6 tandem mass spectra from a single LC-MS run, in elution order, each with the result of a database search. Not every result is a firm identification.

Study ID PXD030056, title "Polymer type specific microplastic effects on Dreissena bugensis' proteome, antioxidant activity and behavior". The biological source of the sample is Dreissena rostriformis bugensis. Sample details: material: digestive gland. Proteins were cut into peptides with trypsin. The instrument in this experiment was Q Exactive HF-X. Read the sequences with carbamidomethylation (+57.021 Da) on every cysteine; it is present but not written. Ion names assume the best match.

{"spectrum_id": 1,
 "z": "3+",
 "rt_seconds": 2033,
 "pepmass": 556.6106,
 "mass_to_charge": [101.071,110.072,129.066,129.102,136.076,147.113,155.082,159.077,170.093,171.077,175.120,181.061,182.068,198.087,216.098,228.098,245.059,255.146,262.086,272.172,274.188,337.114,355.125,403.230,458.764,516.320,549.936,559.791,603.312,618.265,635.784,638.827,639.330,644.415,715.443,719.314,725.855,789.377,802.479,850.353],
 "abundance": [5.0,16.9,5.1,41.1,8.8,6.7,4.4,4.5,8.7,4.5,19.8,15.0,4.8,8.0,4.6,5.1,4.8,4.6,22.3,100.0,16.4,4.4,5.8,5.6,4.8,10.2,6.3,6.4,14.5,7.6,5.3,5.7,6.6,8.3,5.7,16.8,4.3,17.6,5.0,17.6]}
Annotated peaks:
175.120 → y1
789.377 → y7
635.784 → y12++
725.855 → y14-H2O++
110.072 → imm H
Top candidate: KAVVASEGHPDDSLSR
Match probability: 0.60
Lower-ranked matches: something unlisted (0.40)

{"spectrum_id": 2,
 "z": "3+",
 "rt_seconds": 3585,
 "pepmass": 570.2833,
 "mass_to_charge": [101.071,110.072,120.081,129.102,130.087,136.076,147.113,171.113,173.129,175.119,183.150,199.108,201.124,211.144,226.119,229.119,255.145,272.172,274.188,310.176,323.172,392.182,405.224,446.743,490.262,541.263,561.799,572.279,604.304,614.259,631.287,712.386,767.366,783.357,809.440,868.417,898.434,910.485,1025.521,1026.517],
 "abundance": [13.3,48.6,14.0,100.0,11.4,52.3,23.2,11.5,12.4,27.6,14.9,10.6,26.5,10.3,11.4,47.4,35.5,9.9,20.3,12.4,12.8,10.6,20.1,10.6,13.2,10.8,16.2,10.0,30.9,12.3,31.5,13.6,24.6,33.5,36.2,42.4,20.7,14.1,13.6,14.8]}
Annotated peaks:
175.119 → y1
274.188 → y2
490.262 → y4
604.304 → y5
767.366 → y6
868.417 → y7
631.287 → b5
226.119 → b2-H2O
614.259 → b5-NH3
101.071 → imm Q
136.076 → imm Y
Top candidate: DKVCQPLTYNSEVR
Match probability: 0.99
Modifications: only the fixed ones
Explained intensity: 31%

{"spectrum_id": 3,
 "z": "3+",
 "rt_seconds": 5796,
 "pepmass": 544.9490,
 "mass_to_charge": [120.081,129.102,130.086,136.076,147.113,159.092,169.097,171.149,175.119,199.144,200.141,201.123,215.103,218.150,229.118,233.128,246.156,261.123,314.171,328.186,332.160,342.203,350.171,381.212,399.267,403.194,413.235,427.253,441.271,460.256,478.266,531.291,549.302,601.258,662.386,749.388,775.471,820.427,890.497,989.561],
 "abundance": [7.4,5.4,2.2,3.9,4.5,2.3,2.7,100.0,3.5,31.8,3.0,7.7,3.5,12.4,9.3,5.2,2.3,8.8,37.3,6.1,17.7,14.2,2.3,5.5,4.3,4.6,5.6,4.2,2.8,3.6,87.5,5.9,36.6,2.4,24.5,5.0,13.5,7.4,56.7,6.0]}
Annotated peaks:
175.119 → y1
749.388 → y6
820.427 → y7
601.258 → b5
120.081 → imm F
Top candidate: QSQEQVIAGFQELR
Match probability: 0.90
Modifications: none
Explained intensity: 5%
Apparently also in the isolation window: VVDLLAPYAK, charge 2, m/z 544.82; its peaks: y1 147.113, b2 199.144, y2 218.150, b3 314.171, y3 381.212, b4 427.253, y4 478.266, y5 549.302, y6 662.386, y7 775.471, y8 890.497, y9 989.561

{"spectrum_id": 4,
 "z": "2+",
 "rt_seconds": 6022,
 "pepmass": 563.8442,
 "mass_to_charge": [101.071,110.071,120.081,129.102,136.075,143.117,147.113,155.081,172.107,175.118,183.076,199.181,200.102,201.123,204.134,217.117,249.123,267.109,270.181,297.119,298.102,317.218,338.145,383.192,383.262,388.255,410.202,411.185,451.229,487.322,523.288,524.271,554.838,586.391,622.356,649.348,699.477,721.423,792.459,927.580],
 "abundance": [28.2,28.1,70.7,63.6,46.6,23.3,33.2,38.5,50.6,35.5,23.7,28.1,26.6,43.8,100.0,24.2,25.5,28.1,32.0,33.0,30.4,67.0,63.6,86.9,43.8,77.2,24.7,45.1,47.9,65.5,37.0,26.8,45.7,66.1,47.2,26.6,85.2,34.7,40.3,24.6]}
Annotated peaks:
147.113 → y1
204.134 → y2
317.218 → y3
388.255 → y4
487.322 → y5
586.391 → y6
699.477 → y7
927.580 → y9
200.102 → b2
129.102 → y1-H2O
183.076 → b2-NH3
297.119 → b3-H2O
298.102 → b3-NH3
410.202 → b4-H2O
411.185 → b4-NH3
523.288 → b5-H2O
524.271 → b5-NH3
622.356 → b6-H2O
721.423 → b7-H2O
792.459 → b8-H2O
101.071 → a1
172.107 → a2
554.838 → precursor-H2O++
270.181 → internal-VVA
383.262 → internal-LVVA
Top candidate: QADILVVAIGK
Match probability: 0.99
Modifications: none
Explained intensity: 65%

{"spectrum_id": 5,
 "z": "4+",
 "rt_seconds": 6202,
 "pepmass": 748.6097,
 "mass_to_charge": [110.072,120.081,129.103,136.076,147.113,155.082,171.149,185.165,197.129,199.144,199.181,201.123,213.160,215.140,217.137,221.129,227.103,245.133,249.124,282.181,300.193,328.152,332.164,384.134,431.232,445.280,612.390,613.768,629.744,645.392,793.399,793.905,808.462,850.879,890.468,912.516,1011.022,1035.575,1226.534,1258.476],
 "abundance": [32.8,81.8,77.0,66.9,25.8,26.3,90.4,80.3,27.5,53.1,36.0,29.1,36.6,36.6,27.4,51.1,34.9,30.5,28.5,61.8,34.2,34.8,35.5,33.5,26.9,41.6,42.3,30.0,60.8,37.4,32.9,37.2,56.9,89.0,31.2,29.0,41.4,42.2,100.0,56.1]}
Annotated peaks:
147.113 → y1
445.280 → y5
645.392 → y7
808.462 → y8
1035.575 → y10
199.144 → b2
129.103 → y1-H2O
300.193 → y3-NH3
171.149 → a2
110.072 → imm H
136.076 → imm Y
Top candidate: VVPDQMMSHGGTTDPCGSVQVYSIGALGK
Match probability: 0.60
Lower-ranked matches: something unlisted (0.40)

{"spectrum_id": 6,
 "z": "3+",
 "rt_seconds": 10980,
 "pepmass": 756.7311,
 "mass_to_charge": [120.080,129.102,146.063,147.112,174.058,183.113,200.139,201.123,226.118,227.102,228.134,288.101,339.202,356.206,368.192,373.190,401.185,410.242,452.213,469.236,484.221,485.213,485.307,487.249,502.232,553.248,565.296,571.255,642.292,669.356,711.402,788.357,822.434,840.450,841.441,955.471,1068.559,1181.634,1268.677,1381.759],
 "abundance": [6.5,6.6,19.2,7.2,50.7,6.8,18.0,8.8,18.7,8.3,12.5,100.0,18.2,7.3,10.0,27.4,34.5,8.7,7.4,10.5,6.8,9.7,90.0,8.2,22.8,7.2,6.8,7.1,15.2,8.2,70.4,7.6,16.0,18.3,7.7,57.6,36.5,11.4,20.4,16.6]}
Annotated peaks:
147.112 → y1
485.307 → y4
711.402 → y6
356.206 → y6++
840.450 → y7
955.471 → y8
1068.559 → y9
1181.634 → y10
1268.677 → y11
1381.759 → y12
174.058 → b1
288.101 → b2
401.185 → b3
502.232 → b4
788.357 → b8
129.102 → y1-H2O
822.434 → y7-H2O
469.236 → y8-H2O++
484.221 → b4-H2O
485.213 → b4-NH3
571.255 → b5-H2O
642.292 → b6-H2O
146.063 → a1
373.190 → a3
183.113 → internal-LS-H2O
200.139 → internal-NI-CO
201.123 → internal-LS
226.118 → internal-PQ
227.102 → internal-EP
228.134 → internal-NI
339.202 → internal-PQL
452.213 → internal-PEPQ
565.296 → internal-PEPQL
Top candidate: (ac)-MNITSAAGVLSLLDEPEPQLK
Match probability: 0.99
Modifications: acetylation on the N-terminus
Explained intensity: 93%